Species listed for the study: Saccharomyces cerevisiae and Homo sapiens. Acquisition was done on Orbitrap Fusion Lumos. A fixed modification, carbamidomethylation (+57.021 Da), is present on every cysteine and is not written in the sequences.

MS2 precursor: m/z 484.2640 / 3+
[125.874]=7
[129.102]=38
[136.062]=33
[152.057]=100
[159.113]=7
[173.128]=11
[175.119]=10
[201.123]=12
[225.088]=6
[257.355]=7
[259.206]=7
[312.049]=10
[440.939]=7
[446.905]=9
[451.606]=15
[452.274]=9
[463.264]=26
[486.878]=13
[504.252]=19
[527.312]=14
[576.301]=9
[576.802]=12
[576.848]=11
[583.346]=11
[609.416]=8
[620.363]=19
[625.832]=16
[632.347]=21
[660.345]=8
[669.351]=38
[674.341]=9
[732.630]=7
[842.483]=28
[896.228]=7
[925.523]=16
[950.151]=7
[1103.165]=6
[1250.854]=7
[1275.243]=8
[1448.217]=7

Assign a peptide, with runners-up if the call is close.
* LSVKT(+79.97)PIKNTNR: confident, 99%

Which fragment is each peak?
m/z 173.128: a2
m/z 175.119: y1
m/z 201.123: b2
m/z 451.606: parent-H3PO4+++
m/z 463.264: y8-H3PO4++
m/z 504.252: y4
m/z 527.312: y9-H3PO4++
m/z 576.301: y9++
m/z 576.802: y9++ iso1
m/z 576.848: y10-H3PO4++
m/z 620.363: y11-H3PO4++
m/z 625.832: y10++
m/z 632.347: y5
m/z 660.345: y11-H2O++
m/z 669.351: y11++
m/z 842.483: y7
m/z 925.523: y8-H3PO4